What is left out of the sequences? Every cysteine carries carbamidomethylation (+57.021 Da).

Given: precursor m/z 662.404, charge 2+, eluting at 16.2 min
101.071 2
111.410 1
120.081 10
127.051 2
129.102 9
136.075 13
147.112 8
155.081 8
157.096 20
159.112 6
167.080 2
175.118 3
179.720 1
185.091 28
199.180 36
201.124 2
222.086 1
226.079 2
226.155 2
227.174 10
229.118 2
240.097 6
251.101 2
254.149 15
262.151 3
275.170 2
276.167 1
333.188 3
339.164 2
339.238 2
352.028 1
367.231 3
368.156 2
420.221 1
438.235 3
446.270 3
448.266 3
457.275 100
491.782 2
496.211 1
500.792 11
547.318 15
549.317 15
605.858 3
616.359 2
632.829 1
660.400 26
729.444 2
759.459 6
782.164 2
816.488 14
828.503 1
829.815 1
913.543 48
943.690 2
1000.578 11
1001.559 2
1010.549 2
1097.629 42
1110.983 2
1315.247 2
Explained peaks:
175.118,y1 +R
262.151,y2 +S
333.188,y3 +A
446.270,y4 +L
547.318,y5 +T
660.400,y6 +L
816.488,y8 +GV
913.543,y9 +P
457.275,y9^2
1000.578,y10 +S
500.792,y10^2
1097.629,y11 +P
549.317,y11^2
605.858,y12^2 +L
227.174,b2 +IL
448.266,y9-H2O^2
491.782,y10-H2O^2
199.180,a2
129.102,int. GV-CO
155.081,int. PG
157.096,int. GV
167.080,int. PS-H2O
185.091,int. PS
254.149,int. PGV
339.164,int. PSPG
367.231,int. PGVL
438.235,int. PSPGV
ID: ILPSPGVLTLASR
ID confidence: 0.99
PTMs: none | Molecular formula: C60H106N16O17 | Bonds covered: 11 of 12 | Organism: Dictyostelium discoideum

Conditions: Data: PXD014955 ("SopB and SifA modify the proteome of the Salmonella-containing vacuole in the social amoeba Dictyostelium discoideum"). Species in the dataset: Dictyostelium discoideum and Salmonella enterica subsp. enterica serovar Typhimurium str. 14028S. The protease used was trypsin. Acquired on Q Exactive with HCD.